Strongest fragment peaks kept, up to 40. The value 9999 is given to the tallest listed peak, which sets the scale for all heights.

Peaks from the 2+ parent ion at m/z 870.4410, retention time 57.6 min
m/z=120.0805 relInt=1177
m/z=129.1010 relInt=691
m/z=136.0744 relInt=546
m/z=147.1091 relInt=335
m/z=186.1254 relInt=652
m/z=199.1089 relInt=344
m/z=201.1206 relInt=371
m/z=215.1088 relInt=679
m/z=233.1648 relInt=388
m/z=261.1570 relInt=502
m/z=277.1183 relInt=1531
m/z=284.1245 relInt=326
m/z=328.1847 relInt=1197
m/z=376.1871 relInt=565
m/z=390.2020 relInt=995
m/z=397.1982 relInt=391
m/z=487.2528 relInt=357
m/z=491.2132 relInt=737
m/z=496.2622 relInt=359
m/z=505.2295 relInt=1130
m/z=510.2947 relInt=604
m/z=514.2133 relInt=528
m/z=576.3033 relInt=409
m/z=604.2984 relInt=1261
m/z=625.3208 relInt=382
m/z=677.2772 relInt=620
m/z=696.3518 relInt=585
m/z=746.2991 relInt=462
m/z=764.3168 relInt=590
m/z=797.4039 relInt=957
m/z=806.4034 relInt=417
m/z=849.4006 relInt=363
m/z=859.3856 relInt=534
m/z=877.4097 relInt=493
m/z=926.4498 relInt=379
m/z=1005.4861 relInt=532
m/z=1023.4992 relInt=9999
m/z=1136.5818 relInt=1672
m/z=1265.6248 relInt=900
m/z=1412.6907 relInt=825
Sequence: VDIFEIPETGEYSIK, secure, 99%
Mods: none
Precursor error: +0.5 ppm
Bonds covered: 8 of 14
Neutral mass: 1738.867 Da
Peaks accounted for:
120.0805 → immonium F
129.1010 → y1-H2O
136.0744 → immonium Y
277.1183 → internal FE
328.1847 → b3
376.1871 → internal DIF
390.2020 → y7-H2O++
487.2528 → internal FEIP
505.2295 → internal DIFE
510.2947 → y4
514.2133 → internal PETGE
576.3033 → a5
604.2984 → b5
677.2772 → internal PETGEY
696.3518 → y6
797.4039 → y7
926.4498 → y8
1005.4861 → y9-H2O
1023.4992 → y9
1136.5818 → y10
1265.6248 → y11
1412.6907 → y12

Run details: The protein sample was treated with trypsin for digestion.